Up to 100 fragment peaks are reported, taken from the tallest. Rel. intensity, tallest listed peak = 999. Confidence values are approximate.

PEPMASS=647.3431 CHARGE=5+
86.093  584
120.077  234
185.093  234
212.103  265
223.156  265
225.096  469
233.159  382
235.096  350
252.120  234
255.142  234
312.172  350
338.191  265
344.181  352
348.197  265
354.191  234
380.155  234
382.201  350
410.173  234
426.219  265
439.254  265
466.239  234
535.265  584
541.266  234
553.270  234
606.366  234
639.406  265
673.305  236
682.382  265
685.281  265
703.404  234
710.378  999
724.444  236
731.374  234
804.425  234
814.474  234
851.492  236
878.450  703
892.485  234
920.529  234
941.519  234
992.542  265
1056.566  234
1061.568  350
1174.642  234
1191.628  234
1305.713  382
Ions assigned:
ion	m/z
b2	225.096
y2	235.096
b4	466.239
b5-H2O	535.265
b5	553.270
b8	878.450
b11	1191.628
Proposed sequence: SHIQSLPDLSLLPNVTGGLAPLPSAGDLFSTD, toss-up
Precursor neutral mass: 3231.679 Da

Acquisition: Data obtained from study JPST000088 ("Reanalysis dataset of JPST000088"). organism=Homo sapiens. Raw data were re-searched with three search engines and a combined score under target-decoy FDR control. Runs are repeated analyses of the same fibroblast line, with no experimental groups. Digestion protease: trypsin. The spectra were recorded on TripleTOF 5600.